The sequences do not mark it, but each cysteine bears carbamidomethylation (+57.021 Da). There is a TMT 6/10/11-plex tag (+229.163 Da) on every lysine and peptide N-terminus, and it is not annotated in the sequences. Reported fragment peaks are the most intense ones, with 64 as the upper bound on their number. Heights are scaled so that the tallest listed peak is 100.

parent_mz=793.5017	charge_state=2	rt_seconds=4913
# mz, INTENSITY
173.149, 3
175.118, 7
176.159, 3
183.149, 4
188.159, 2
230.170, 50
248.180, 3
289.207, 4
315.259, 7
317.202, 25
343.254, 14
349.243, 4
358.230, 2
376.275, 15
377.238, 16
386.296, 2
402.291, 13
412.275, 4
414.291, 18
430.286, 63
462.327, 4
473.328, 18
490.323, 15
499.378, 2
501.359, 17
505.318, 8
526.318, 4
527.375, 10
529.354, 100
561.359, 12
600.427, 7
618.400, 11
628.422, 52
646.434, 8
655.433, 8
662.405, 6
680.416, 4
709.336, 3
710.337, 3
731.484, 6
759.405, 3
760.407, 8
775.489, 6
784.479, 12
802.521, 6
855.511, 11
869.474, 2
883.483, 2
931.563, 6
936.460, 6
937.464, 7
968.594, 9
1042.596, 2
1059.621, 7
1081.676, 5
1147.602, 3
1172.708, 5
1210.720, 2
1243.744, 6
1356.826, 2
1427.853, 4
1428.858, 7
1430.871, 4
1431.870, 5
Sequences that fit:
1) LAIQEAILEK - 99%
Modifications: only the fixed ones
Molecular formula: C67[13C]8H130N14[15N]2O20
Theoretical neutral mass: 1584.9856 Da
Share of listed intensity explained: 32%
Bond coverage: 9 of 9
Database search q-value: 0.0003
Cleavage: one end was not made by the enzyme
Residues the ladder does not order: none
Interpreted peaks:
- 376.275: y1
- 505.318: y2
- 618.400: y3
- 731.484: y4
- 802.521: y5
- 931.563: y6
- 1059.621: y7
- 1172.708: y8
- 1243.744: y9
- 343.254: b1
- 414.291: b2
- 527.375: b3
- 655.433: b4
- 784.479: b5
- 855.511: b6
- 968.594: b7
- 1081.676: b8
- 1210.720: b9
- 1042.596: y7-NH3
- 315.259: a1
- 386.296: a2
- 499.378: a3
- 230.170: cleaved tag

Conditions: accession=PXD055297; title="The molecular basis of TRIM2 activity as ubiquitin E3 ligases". The study covers Homo sapiens and Mus musculus. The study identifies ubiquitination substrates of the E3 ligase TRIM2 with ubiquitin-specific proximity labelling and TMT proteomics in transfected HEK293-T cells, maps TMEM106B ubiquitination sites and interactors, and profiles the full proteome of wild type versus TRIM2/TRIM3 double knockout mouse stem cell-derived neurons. Proteolytic enzyme: trypsin. Fragmented by HCD.